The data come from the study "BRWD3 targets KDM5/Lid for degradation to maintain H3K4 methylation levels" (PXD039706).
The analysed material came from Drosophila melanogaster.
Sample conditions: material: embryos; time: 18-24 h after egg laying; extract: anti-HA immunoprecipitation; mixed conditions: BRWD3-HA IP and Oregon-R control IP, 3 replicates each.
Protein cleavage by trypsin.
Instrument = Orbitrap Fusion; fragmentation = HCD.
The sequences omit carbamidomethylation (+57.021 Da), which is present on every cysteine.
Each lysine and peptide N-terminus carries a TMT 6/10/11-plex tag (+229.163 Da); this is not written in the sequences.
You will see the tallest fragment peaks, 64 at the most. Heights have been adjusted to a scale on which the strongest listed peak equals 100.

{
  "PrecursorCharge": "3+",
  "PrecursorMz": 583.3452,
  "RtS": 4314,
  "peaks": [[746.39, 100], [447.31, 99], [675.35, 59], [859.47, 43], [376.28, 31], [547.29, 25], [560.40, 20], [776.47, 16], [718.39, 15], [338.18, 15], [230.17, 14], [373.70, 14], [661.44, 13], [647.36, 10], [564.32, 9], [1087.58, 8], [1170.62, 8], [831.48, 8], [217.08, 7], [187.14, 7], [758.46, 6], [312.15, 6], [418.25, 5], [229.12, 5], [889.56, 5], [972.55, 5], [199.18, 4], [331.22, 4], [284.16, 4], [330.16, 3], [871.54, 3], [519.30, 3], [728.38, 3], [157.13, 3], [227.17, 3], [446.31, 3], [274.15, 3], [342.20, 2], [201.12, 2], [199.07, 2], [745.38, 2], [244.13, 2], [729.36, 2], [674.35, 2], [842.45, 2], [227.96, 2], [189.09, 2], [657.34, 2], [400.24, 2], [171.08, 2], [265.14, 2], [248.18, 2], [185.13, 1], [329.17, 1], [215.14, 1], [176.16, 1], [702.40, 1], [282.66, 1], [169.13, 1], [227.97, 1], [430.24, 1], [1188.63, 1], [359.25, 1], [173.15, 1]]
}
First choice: TSEQALLDTIAK
Est. probability: 99%
Other contenders: n/a
Monoisotopic mass: 1747.0133 Da; Share of listed intensity explained: 89%; Protein: ATP synthase subunit alpha, mitochondrial (blw, P35381); Protein's organism: Drosophila melanogaster; Precursor neutral mass: 1747.014 Da; Stretches of unproven order: none
Peak annotations:
| m/z | ion |
|---|---|
| 376.28 | y1 |
| 447.31 | y2 |
| 560.40 | y3 |
| 661.44 | y4 |
| 776.47 | y5 |
| 889.56 | y6 |
| 331.22 | b1 |
| 418.25 | b2 |
| 547.29 | b3 |
| 675.35 | b4 |
| 746.39 | b5 |
| 859.47 | b6 |
| 972.55 | b7 |
| 1087.58 | b8 |
| 1188.63 | b9 |
| 359.25 | y1-NH3 |
| 758.46 | y5-H2O |
| 871.54 | y6-H2O |
| 400.24 | b2-H2O |
| 657.34 | b4-H2O |
| 728.38 | b5-H2O |
| 729.36 | b5-NH3 |
| 842.45 | b6-NH3 |
| 1170.62 | b9-H2O |
| 519.30 | a3 |
| 647.36 | a4 |
| 718.39 | a5 |
| 831.48 | a6 |
| 157.13 | AL-CO internal |
| 185.13 | AL internal |
| 187.14 | TI-CO internal |
| 189.09 | SE-CO internal |
| 199.07 | SE-H2O internal |
| 199.18 | LL-CO internal |
| 201.12 | LD-CO internal |
| 215.14 | TI internal |
| 217.08 | SE internal |
| 227.17 | LL internal |
| 229.12 | LD internal |
| 312.15 | LDT-H2O internal |
| 330.16 | LDT internal |
| 342.20 | LLD internal |
| 230.17 | cleaved tag |